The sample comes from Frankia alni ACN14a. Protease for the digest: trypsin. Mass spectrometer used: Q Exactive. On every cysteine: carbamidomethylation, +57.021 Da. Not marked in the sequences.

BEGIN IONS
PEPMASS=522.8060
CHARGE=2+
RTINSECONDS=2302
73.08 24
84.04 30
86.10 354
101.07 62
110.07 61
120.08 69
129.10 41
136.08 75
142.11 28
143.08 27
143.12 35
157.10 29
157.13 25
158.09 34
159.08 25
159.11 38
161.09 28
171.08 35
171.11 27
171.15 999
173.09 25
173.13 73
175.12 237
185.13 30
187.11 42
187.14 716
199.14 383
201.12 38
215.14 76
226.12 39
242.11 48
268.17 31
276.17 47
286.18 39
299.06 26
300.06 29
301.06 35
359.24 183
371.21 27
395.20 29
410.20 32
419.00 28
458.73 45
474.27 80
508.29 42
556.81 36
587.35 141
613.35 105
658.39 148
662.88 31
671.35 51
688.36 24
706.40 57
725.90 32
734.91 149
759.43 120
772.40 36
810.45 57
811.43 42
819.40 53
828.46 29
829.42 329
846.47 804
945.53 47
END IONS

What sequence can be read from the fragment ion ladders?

Precursor: m/z 522.8060; charge: 2+; neutral mass: 1043.597 Da.

The y ions, taken from the C-terminus, build up from water plus a proton (19.018):
y1 175.12: +156.10 = R
y3 359.24: +184.12 = maybe A + L/I; order not shown
y4 474.27: +115.03 = D
y5 587.35: +113.08 = L/I
y6 658.39: +71.04 = A
y7 759.43: +101.04 = T
y8 846.47: +87.04 = S
y9 945.53: +99.06 = V
Step from the final y ion to the whole peptide (MH+): 99.07 = V

Start at 1.007 (a proton) and follow the b series from the N-terminus:
b2 199.14: +198.13 = perhaps V + V
b3 286.18: +87.04 = S

Together the steps give VVSTALD{184.12}R, with each open stretch written as its mass. I and L are not distinguished.

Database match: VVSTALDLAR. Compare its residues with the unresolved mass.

LA weighs 184.121, for the gap of 184.12.
Calculated mass 1043.598 Da; observed 1043.597 Da.

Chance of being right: 99%
Peak assignments: a2 at 171.15, y8 at 846.47, b2 at 199.14, immonium L/I at 86.10, y1 at 175.12, y3 at 359.24, y6 at 658.39, y5 at 587.35, y7 at 759.43, y4 at 474.27, y9 at 945.53, b3 at 286.18, y1-17 at 158.09, b3-18 at 268.17, int. AL at 185.13, y8-18 at 828.46, y7-18(2+) at 371.21, int. TA at 173.09, int. AL-28 at 157.13
Looks chimeric with: TIGTYLYGR, 2+, precursor 522.28. Ions: b2 at 215.14, y3 at 395.20, y4 at 508.29, y5 at 671.35, y6 at 772.40, y7 at 829.42